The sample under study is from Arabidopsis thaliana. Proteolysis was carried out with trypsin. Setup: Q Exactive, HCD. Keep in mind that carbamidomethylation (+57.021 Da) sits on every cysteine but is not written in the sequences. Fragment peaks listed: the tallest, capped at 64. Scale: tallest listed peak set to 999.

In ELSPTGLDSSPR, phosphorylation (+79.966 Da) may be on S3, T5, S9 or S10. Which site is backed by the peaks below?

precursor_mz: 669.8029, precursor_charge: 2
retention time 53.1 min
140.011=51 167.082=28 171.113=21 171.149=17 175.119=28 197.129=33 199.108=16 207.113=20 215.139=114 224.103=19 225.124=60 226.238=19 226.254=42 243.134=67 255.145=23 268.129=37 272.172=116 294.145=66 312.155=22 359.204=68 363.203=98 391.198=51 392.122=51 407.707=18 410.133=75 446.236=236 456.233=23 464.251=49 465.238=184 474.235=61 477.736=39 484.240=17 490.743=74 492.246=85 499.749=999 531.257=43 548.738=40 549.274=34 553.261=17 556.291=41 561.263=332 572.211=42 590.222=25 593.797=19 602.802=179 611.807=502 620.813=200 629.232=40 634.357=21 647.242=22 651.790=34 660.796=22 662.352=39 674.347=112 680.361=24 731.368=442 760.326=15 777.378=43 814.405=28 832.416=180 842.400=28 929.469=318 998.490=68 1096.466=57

Ion evidence (y9^2 at 465.238, y8 at 832.416 and y9 at 929.469) fits S3, not T5. Ion evidence (y5 at 561.263, y7 at 731.368 and y9 at 929.469) fits S3, not S9. The observation of y5 at 561.263, y7 at 731.368 and y9 at 929.469 is consistent with S3 and inconsistent with S10. The site of modification is S3; the peptide is ELS[Phospho]PTGLDSSPR.

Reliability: almost certain, 99%
Fragment matches: 175.119 [y1]; 272.172 [y2]; 359.204 [y3]; 446.236 [y4]; 561.263 [y5]; 674.347 [y6]; 731.368 [y7]; 832.416 [y8]; 929.469 [y9]; 465.238 [y9^2]; 1096.466 [y10]; 548.738 [y10^2]; 243.134 [b2]; 410.133 [b3]; 255.145 [y2-NH3]; 814.405 [y8-H2O]; 407.707 [y8-H2O^2]; 456.233 [y9-H2O^2]; 998.490 [y10-H3PO4]; 499.749 [y10-H3PO4^2]; 556.291 [y11-H3PO4^2]; 225.124 [b2-H2O]; 312.155 [b3-H3PO4]; 392.122 [b3-H2O]; 590.222 [b5-H2O]; 647.242 [b6-H2O]; 680.361 [b7-H3PO4]; 760.326 [b7-H2O]; 215.139 [a2]; 620.813 [precursor-H3PO4^2]; 660.796 [precursor-H2O^2]; 171.113 [internal-GL]; 199.108 [internal-PT]; 484.240 [internal-PTGLD]